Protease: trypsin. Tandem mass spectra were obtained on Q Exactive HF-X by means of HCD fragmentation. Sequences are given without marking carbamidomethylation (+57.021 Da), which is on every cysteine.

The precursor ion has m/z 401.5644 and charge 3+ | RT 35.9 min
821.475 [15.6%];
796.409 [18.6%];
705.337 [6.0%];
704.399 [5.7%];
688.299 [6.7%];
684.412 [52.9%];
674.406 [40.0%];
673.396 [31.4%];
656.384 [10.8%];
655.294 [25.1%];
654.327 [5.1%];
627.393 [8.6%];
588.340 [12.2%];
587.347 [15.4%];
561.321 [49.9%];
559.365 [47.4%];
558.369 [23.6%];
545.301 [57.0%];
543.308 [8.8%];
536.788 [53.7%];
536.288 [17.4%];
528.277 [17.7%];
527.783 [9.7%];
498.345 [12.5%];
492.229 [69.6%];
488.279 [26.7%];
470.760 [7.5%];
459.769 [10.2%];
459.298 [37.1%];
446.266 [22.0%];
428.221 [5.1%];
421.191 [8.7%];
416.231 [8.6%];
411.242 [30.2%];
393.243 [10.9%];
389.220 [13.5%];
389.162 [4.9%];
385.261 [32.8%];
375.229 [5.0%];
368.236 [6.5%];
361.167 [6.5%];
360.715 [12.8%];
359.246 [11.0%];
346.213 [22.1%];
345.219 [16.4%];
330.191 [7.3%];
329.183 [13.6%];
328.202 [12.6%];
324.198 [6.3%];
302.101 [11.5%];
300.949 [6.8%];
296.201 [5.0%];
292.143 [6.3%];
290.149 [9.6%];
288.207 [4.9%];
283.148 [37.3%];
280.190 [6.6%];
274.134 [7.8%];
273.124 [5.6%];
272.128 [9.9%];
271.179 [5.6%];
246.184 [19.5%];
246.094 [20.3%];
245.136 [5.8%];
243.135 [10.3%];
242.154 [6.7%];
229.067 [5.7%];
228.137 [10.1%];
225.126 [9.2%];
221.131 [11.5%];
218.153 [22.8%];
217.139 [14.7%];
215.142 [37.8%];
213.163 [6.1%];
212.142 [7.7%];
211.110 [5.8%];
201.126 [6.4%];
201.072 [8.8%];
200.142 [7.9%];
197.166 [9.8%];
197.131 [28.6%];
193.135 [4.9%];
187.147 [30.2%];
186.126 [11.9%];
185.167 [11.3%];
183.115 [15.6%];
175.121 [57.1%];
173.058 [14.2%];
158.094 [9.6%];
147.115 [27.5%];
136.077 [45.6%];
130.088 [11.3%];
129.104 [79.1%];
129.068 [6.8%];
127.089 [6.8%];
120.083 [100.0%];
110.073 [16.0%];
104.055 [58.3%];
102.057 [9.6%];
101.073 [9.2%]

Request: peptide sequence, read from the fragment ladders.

Charge 3+ and m/z 401.5644 put the neutral mass of the precursor at 1201.671 Da.

Starting from water plus a proton (19.018), the y series reads from the C-terminus:
y1 175.121: +156.103 = R
y2 288.207: +113.086 = L/I
y3 385.261: +97.054 = P
y4 498.345: +113.084 = L/I
y5 627.393: +129.048 = E
y6 684.412: +57.019 = G
y7 821.475: +137.063 = H
Taking the last y ion from MH+ leaves 381.20 = a gap (residues unknown)

Stepping through the b ions from the N-terminus, beginning from a proton (1.007):
b2 228.137: +227.130 = a gap, perhaps A + R, or L/I + N, or Q + V
b(n) 705.337: +477.200 = a gap (residues unknown)

Joining the ladders at b 228.137 and y 821.475: 154.07 = a gap, perhaps G + P

Partial sequence: (227.130 Da)(154.07 Da)HGELPLR. Mass does not tell L from I, so L stands for either.

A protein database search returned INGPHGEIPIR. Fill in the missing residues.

The gap of 227.130 is IN, calculated 227.127.
The gap of 154.07 is GP, calculated 154.074.
The peptide's calculated mass is 1201.657 Da.

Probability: 0.99
Interpreted peaks: {"175.121": "y1", "545.301": "y10^2", "536.788": "y10-17^2", "684.412": "y6", "385.261": "y3", "411.242": "y7^2", "488.279": "y9^2", "110.073": "immonium H", "821.475": "y7", "498.345": "y4", "459.769": "y8^2", "228.137": "b2", "102.057": "immonium E", "158.094": "y1-17", "421.191": "internal-PHGE", "627.393": "y5", "200.142": "a2", "368.236": "y3-17", "292.143": "internal-GPH", "705.337": "b7", "211.110": "b2-17", "271.179": "y2-17", "288.207": "y2", "193.135": "y3^2"}